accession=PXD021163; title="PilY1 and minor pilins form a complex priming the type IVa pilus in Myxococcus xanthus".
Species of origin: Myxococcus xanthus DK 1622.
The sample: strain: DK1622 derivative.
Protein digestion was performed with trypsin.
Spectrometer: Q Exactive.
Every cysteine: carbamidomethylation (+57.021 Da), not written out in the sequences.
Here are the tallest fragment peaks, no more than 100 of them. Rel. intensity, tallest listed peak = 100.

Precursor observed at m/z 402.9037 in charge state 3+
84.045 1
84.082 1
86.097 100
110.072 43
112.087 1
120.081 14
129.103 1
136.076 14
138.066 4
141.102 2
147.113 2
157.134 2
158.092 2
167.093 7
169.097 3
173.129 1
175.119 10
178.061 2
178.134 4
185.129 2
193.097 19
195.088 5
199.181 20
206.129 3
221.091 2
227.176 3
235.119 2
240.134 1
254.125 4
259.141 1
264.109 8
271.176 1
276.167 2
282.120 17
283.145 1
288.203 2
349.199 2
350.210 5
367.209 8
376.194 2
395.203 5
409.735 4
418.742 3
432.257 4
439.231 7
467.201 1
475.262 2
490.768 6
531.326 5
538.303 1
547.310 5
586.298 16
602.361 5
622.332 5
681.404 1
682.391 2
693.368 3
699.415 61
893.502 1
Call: ILSGHPAVGSIR (high, 99%)
Precursor mass error: +1.0 ppm
Cleavages seen: 10 of 11
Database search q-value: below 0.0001
Species: Myxococcus xanthus
Neutral mass: 1205.689 Da
Annotation: 175.119 y1+, 288.203 y2+, 432.257 y4+, 531.326 y5+, 602.361 y6+, 699.415 y7+, 350.210 y7++, 418.742 y8++, 893.502 y9+, 490.768 y10++, 547.310 y11++, 227.176 b2+, 158.092 y1-NH3+, 271.176 y2-NH3+, 681.404 y7-H2O+, 682.391 y7-NH3+, 409.735 y8-H2O++, 538.303 y11-H2O++, 199.181 a2+, 141.102 int(PA-CO), 167.093 int(GH-CO), 169.097 int(PA), 195.088 int(GH), 235.119 int(HP), 264.109 int(SGH-H2O), 282.120 int(SGH), 395.203 int(LSGH), 86.097 immonium L/I, 110.072 immonium H, 112.087 immonium R-NH3